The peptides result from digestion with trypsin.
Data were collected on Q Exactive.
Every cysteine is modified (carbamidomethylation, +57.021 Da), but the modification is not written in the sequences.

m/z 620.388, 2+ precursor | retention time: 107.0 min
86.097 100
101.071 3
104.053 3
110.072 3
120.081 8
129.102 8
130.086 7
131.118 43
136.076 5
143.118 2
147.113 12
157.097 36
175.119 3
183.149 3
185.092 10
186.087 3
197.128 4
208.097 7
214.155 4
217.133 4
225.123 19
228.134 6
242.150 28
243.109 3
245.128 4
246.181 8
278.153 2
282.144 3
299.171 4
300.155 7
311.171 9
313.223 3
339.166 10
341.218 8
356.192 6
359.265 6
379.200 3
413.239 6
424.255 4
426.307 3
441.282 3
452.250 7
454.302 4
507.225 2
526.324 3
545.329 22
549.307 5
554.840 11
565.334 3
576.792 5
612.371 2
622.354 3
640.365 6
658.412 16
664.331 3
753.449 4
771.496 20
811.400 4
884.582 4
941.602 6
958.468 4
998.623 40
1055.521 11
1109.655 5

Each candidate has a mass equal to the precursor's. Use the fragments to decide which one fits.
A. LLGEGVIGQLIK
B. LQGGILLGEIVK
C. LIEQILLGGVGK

B. Looking at matched b and y ions, we get 2 for A, 12 for B and 1 for C.

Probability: 99%
Fragment assignments: y1+ = 147.11; y2+ = 246.18; y3+ = 359.27; y5+ = 545.33; y6+ = 658.41; y7+ = 771.50; y8+ = 884.58; y9+ = 941.60; y10+ = 998.62; b2+ = 242.15; b3+ = 299.17; b4+ = 356.19; y1-H2O+ = 129.10; y1-NH3+ = 130.09; y11-NH3+ = 1109.66; y11-H2O++ = 554.84; b2-NH3+ = 225.12; b3-NH3+ = 282.14; b4-NH3+ = 339.17; b5-NH3+ = 452.25; b6-NH3+ = 565.33; a2+ = 214.16; internal QG = 186.09; internal GGI = 228.13; internal QGG = 243.11; internal LGE = 300.16; internal GGIL = 341.22; internal LLGE = 413.24; immonium L/I = 86.10; immonium Q = 101.07